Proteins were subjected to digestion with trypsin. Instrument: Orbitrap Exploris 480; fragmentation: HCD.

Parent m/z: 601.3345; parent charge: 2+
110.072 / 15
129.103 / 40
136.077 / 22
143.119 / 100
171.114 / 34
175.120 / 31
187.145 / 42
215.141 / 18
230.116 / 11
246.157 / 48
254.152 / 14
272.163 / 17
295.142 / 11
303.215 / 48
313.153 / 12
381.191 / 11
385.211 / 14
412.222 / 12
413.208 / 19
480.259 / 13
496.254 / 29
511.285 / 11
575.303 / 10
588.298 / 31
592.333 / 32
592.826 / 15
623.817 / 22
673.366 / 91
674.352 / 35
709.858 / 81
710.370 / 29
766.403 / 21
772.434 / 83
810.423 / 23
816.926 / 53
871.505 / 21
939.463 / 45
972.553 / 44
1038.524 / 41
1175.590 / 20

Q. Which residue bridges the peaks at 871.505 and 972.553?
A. The gap comes to 101.048. The residue that fits is threonine (T), residue mass 101.048.

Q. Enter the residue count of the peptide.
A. The peptide has 12 residues.

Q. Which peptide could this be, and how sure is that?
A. QTTVVAGALDAR
ID confidence: 99%

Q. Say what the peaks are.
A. y1 (175.12), b2 (230.12), y2 (246.16), b3-H2O (313.15), b4-H2O (412.22), b4-NH3 (413.21), parent-H2O++ (592.33), parent-NH3++ (592.83), y7 (673.37), y8 (772.43), y9 (871.51), y10 (972.55)
Probable co-eluting peptide: GITIATAHVEYQTDKR/3 at m/z 601.65, with b2 (171.11), b3 (272.16), y2 (303.22), y7 (939.46), y8 (1038.52), y9 (1175.59)